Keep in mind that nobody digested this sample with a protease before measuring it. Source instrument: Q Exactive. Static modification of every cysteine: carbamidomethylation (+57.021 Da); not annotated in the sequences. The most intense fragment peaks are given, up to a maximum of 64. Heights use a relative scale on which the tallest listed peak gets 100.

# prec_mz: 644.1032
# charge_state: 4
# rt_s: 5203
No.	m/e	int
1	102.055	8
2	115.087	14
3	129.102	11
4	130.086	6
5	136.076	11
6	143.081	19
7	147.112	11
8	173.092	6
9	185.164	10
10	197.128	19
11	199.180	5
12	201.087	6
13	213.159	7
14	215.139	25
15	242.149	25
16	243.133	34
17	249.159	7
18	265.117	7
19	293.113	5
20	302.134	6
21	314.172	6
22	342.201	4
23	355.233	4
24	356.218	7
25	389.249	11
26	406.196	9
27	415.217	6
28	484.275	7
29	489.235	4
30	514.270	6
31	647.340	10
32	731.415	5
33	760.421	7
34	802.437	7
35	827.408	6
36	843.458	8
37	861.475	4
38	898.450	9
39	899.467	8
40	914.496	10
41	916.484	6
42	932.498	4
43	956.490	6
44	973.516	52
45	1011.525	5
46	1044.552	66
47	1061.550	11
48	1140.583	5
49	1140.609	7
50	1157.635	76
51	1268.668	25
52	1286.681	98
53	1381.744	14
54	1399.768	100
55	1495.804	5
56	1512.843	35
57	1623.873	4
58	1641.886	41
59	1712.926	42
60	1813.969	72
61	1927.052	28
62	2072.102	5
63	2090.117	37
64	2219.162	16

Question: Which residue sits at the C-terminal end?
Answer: Lysine, K.

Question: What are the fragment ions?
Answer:
- 147.112: y1
- 389.249: y3
- 731.415: y6
- 973.516: y9
- 1044.552: y10
- 1157.635: y11
- 1286.681: y12
- 1399.768: y13
- 1512.843: y14
- 1641.886: y15
- 1712.926: y16
- 1813.969: y17
- 1927.052: y18
- 2090.117: y19
- 2219.162: y20
- 143.081: b2
- 242.149: b3
- 355.233: b4
- 484.275: b5
- 647.340: b6
- 760.421: b7
- 861.475: b8
- 932.498: b9
- 1061.550: b10
- 129.102: y1-H2O
- 130.086: y1-NH3
- 899.467: y8-NH3
- 956.490: y9-NH3
- 514.270: y10-NH3++
- 1140.609: y11-NH3
- 1268.668: y12-H2O
- 1381.744: y13-H2O
- 1623.873: y15-H2O
- 2072.102: y19-H2O
- 843.458: b8-H2O
- 914.496: b9-H2O
- 115.087: a2
- 173.092: internal TA
- 185.164: internal VL-CO
- 197.128: internal LT-H2O
- 201.087: internal AE
- 213.159: internal VL
- 215.139: internal LT
- 243.133: internal LE
- 265.117: internal EY-CO
- 293.113: internal EY
- 302.134: internal TAE
- 314.172: internal AEI
- 342.201: internal VLE
- 356.218: internal EIL
- 406.196: internal LEY
- 415.217: internal LTAE
- 102.055: imm E
- 136.076: imm Y

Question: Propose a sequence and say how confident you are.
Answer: AAVLEYLTAEILELAGNAARDNKK
How sure: 99%
Lower-ranked matches: none

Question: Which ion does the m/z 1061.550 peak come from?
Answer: The m/z 1061.550 peak is b10, meaning the first 10 residues (AAVLEYLTAE), charge 1+.

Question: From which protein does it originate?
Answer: Histone H2A type 1-B (H2ac4, C0HKE1), residues 53 to 76 (shared; other genes: 10).

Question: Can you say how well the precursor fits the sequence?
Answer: That is an error of -0.9 ppm, since the calculated m/z is 644.1038.

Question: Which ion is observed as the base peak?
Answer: m/z 1399.768 is labelled y13, which refers to the last 13 residues (LELAGNAARDNKK), charge 1+.